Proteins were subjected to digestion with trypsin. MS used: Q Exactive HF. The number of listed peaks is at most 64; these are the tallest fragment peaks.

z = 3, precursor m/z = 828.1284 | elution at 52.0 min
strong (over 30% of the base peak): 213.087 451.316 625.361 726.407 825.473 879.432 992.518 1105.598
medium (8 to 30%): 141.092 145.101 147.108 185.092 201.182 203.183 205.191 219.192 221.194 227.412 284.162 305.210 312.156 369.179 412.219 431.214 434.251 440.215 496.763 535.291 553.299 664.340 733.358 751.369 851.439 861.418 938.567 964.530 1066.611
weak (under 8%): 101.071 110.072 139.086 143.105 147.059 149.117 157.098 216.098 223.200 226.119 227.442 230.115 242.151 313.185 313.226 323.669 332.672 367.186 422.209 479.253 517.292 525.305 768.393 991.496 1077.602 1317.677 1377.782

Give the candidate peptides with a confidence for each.
(itraq8)-ETESQLLPDVGAIVTC(pam)K(itraq8) - probable

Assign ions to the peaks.
y1 at 451.316, y2 at 625.361, y2^2 at 313.185, y3 at 726.407, y4 at 825.473, y5 at 938.567, y7 at 1066.611, y10 at 1377.782, b1 at 434.251, b2 at 535.291, b3 at 664.340, b4 at 751.369, b5 at 879.432, b6 at 992.518, b7 at 1105.598, b9 at 1317.677, y7-NH3^2 at 525.305, b2-H2O at 517.292, b4-H2O at 733.358, b5-H2O at 861.418, a5 at 851.439, a7 at 1077.602, internal VG at 157.098, internal PD-CO at 185.092, internal PD at 213.087, internal SQ at 216.098, internal QL at 242.151, internal PDV at 312.156, internal PDVGA at 440.215, internal PDVGAI at 553.299, immonium Q at 101.071, tag ion at 305.210

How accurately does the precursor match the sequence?
The theoretical value, m/z 828.1276, yields a relative error of +1.0 ppm.

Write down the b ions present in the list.
b1, b2, b3, b4, b5, b6, b7 and b9.